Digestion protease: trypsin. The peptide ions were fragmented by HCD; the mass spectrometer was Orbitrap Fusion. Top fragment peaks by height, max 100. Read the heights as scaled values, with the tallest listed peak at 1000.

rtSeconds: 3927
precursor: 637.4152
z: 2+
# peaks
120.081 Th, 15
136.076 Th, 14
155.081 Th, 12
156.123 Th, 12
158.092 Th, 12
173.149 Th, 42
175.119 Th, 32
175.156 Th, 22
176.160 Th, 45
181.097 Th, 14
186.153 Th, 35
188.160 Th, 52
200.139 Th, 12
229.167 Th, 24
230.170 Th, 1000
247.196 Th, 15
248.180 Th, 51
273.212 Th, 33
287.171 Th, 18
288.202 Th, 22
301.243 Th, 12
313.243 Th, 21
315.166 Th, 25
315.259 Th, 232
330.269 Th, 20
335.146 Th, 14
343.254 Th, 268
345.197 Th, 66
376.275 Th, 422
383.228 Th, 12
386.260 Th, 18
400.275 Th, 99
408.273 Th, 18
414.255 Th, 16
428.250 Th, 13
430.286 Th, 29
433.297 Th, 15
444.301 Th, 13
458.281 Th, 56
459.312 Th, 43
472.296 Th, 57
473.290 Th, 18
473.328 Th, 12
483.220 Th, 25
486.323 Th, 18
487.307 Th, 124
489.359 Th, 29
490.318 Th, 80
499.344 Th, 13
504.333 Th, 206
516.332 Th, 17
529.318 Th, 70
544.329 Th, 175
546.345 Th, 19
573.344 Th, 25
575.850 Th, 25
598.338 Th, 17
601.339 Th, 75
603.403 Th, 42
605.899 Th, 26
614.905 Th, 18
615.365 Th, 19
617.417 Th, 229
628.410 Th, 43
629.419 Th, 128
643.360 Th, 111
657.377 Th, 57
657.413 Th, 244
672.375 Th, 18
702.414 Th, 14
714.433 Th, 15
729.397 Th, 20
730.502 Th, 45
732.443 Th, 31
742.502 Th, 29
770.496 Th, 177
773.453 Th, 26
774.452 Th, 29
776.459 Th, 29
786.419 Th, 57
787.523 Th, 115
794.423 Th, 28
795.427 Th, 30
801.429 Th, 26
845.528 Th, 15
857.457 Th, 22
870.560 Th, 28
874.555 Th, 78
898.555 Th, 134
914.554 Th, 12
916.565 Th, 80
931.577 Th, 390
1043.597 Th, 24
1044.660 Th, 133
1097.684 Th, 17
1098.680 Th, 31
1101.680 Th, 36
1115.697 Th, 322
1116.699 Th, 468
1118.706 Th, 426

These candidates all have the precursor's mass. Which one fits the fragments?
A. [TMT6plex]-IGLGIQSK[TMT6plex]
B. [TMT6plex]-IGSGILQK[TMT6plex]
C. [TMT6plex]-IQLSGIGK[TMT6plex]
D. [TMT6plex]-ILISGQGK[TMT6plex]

[TMT6plex]-IGSGILQK[TMT6plex] (B). Count of matched b and y ions: 6 for A, 14 for B, 6 for C and 5 for D.

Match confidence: almost certain
Explained peaks: y1 at 376.275 | y2 at 504.333 | y3 at 617.417 | y4 at 730.502 | y5 at 787.523 | y6 at 874.555 | y7 at 931.577 | b1 at 343.254 | b2 at 400.275 | b3 at 487.307 | b4 at 544.329 | b5 at 657.413 | b6 at 770.496 | b7 at 898.555 | y2-H2O at 486.323 | y7-NH3 at 914.554 | a1 at 315.259 | a3 at 459.312 | a4 at 516.332 | a5 at 629.419 | a6 at 742.502 | a7 at 870.560 | prec-H2O 2+ at 628.410 | int(GSGI) at 315.166 | cleaved tag at 230.170